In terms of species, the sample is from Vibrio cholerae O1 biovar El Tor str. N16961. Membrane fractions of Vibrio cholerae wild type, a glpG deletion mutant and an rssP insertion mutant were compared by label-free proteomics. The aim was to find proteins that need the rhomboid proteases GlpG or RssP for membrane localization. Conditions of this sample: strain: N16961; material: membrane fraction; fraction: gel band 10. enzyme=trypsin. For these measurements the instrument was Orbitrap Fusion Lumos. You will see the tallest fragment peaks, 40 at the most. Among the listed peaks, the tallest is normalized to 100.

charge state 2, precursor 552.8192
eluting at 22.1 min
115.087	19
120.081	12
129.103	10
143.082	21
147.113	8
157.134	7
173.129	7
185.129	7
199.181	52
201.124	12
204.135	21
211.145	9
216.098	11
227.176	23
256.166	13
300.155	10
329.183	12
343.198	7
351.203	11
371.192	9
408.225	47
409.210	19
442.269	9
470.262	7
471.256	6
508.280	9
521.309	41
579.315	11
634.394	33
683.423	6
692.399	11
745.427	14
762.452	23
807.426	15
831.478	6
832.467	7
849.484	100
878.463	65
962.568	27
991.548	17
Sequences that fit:
1. AALSQIIGFGK, fairly confident
Modifications: none; Elemental formula: C51H85N13O14; Theoretical neutral mass: 1103.6339 Da; Mass error: -9.1 ppm; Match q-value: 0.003; Neutral mass: 1103.624 Da; Order taken from the database: none
Labelled peaks: 115.087: a2, 120.081: imm F, 129.103: y1-H2O, 143.082: b2, 147.113: y1, 157.134: int(AL-CO), 173.129: int(LS-CO), 185.129: int(AL), 199.181: int(II-CO), 201.124: int(LS), 204.135: y2, 216.098: int(SQ), 227.176: int(II), 256.166: b3, 329.183: int(LSQ), 343.198: b4, 351.203: y3, 408.225: y4, 442.269: int(LSQI), 471.256: b5, 521.309: y5, 634.394: y6, 745.427: y7-NH3, 762.452: y7, 831.478: y8-H2O, 849.484: y8, 962.568: y9